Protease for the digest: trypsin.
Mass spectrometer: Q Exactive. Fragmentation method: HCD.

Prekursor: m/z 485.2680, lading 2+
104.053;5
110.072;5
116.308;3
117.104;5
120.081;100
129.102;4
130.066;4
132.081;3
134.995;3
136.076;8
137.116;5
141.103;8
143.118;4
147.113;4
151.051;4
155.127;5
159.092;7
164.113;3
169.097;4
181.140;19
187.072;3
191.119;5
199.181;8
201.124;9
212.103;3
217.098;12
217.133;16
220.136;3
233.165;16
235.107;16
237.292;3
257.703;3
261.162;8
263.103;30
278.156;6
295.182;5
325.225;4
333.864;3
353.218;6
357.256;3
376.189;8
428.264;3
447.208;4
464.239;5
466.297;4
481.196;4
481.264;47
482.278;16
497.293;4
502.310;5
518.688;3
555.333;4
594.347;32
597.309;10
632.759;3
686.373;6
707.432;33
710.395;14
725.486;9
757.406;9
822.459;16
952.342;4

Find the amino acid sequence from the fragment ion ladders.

Precursor record: m/z 485.2680 | charge 2+ | neutral mass 968.521 Da.

y series from the C-terminal end, starting value H2O + H+ (19.018):
y1 181.140: +162.122 = R(+6.02)
y2 295.182: +114.042 = N
y3 481.264: +186.082 = W
y4 594.347: +113.083 = L/I
y5 707.432: +113.085 = L/I
y6 822.459: +115.027 = D
What is left from the last y ion to MH+: 147.07 = F

b ladder, starting at 1.007 for a proton, read from the N-terminus:
b2 263.103: +262.096 = possibly D + F, or M + M (order not shown)
b3 376.189: +113.086 = L/I

Matched to FDLIWNR(+6.02), 968.518 Da calc. The mass differences alone cannot distinguish L from I.

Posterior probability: 0.99
Peak labels: 120.08 = F immonium | 159.09 = W immonium | 164.11 = y1-NH3 | 181.14 = y1 | 235.11 = a2 | 263.10 = b2 | 278.16 = y2-NH3 | 295.18 = y2 | 376.19 = b3 | 464.24 = y3-NH3 | 481.26 = y3 | 594.35 = y4 | 707.43 = y5 | 822.46 = y6